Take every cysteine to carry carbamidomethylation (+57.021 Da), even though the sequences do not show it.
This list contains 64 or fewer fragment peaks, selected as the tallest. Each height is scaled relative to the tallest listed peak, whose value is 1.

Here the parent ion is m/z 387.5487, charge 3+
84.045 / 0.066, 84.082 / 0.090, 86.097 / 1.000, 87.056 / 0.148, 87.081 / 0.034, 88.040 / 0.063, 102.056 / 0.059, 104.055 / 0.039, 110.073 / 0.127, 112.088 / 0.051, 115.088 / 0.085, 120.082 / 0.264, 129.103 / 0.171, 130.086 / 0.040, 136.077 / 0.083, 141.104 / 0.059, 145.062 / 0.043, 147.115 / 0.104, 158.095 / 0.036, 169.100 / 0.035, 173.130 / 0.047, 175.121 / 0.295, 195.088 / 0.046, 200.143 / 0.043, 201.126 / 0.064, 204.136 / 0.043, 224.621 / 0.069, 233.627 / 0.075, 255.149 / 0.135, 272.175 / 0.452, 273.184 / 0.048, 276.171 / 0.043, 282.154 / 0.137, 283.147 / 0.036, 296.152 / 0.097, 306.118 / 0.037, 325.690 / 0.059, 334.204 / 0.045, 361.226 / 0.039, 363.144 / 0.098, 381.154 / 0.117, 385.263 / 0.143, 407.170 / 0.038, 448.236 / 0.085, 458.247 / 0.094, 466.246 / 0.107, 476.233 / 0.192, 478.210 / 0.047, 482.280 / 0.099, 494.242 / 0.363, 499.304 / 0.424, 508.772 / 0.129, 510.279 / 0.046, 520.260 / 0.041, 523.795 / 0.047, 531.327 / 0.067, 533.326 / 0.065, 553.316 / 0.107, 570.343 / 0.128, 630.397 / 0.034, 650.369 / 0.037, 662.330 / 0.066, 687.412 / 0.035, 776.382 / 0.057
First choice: EGHGLPANLPR [almost certain]
Modifications: none | Calculated monoisotopic mass: 1159.6098 Da | Protein's organism: Homo sapiens | Measured neutral mass: 1159.624 Da | Residues whose order the peaks leave open: E1-G4
Peak annotations: 84.045 is immonium E-H2O, 86.097 is immonium L/I, 87.056 is immonium N, 102.056 is a1+, 110.073 is immonium H, 112.088 is immonium R-NH3, 141.104 is int PA-CO, 158.095 is y1-NH3+, 169.100 is int PA, 175.121 is y1+, 195.088 is int GH, 255.149 is y2-NH3+, 272.175 is y2+, 296.152 is b6++, 306.118 is b3-H2O+, 325.690 is y6-NH3++, 334.204 is y6++, 363.144 is b4-H2O+, 381.154 is b4+, 385.263 is y3+, 466.246 is a5+, 476.233 is b5-H2O+, 482.280 is y4-NH3+, 494.242 is b5+, 499.304 is y4+, 553.316 is y5-NH3+, 570.343 is y5+, 650.369 is y6-NH3+, 662.330 is b7+, 776.382 is b8+

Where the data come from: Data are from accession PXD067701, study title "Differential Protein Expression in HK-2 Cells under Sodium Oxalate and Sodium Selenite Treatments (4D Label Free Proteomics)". The sample was sourced from Homo sapiens. Conditions of this sample: strain: HK-2; material: cells. Digestion enzyme: trypsin. The spectra come from Q Exactive, and fragmentation was by HCD.